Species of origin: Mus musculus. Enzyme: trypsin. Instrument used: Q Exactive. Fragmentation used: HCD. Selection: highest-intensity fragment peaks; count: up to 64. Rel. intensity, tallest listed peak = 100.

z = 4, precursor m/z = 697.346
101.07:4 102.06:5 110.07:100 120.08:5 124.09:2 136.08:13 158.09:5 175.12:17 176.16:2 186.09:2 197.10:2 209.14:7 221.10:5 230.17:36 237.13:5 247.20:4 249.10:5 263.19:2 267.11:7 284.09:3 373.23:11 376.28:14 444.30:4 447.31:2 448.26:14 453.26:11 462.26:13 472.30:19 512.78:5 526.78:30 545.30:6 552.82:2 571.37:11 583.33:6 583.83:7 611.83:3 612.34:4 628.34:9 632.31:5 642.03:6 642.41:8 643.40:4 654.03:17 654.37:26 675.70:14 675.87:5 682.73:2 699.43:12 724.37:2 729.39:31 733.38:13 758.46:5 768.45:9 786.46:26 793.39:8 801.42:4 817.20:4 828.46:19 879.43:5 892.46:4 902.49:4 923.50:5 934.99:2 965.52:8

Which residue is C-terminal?
It is arginine (R).

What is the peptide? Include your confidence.
1. (tmt)-E(me)VVAGSHELGQDYEHVTM(ox)LQER, 0.90

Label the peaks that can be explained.
110.07 imm. H | 230.17 cleaved tag | 729.39 y6-CH4SO+ | 526.78 b8++ | 786.46 b6+ | 472.30 b2+ | 828.46 y7-CH4SO+ | 175.12 y1+ | 733.38 b12++ | 462.26 b7++ | 136.08 imm. Y | 699.43 b5+ | 453.26 b7-H2O++ | 571.37 b3+ | 373.23 b1+ | 768.45 b6-H2O+ | 628.34 y5-CH4SO+ | 965.52 y8-CH4SO+ | 793.39 y6+ | 642.41 b4+ | 583.83 b9++ 13C | 267.11 internal-HE | 209.14 internal-HV-CO | 583.33 b9++ | 545.30 y4+ | 879.43 b14++ | 675.87 b11++ | 102.06 imm. E | 758.46 a6+ | 237.13 internal-HV | 249.10 internal-HE-H2O | 158.09 y1-NH3+ | 632.31 b15+++ | 892.46 y7+ | 444.30 a2+ | 612.34 b10++ 13C | 101.07 imm. Q | 611.83 b10++ | 186.09 internal-GQ | 724.37 b12-H2O++

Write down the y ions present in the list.
y1, y4, y6 and y7.

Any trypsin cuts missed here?
No missed cleavages.